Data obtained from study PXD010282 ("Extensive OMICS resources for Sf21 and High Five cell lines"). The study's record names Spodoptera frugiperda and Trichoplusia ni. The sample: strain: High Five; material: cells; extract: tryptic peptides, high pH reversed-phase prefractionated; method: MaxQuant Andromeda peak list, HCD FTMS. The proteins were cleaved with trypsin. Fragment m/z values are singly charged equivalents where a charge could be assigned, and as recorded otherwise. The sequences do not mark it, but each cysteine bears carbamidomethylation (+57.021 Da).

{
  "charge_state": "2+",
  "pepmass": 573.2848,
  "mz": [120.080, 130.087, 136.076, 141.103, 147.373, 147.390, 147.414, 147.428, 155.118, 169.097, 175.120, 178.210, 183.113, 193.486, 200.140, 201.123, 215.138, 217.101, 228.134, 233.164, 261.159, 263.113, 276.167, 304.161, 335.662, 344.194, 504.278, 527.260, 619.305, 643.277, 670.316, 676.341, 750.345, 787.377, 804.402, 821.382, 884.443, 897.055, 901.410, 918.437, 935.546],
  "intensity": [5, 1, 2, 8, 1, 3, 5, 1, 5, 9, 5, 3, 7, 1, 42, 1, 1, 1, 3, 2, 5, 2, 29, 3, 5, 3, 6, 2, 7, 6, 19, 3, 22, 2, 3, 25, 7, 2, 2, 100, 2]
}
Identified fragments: 141.103 -> PA-CO internal, 169.097 -> PA internal, 175.120 -> y1, 200.140 -> a2, 228.134 -> b2, 276.167 -> y2, 504.278 -> y4, 527.260 -> b5, 619.305 -> y5, 643.277 -> PAMDLD internal, 750.345 -> y6, 821.382 -> y7, 901.410 -> y8-NH3, 918.437 -> y8
Suggested sequence: NLPAMDLDTR - 99%
Modifications: none
Molecular formula: C47H80N14O17S
Calculated monoisotopic mass: 1144.5547 Da
Mass error: +0.3 ppm
Share of listed intensity explained: 74%
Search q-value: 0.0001
Order taken from the database: N1-L2, L7-D8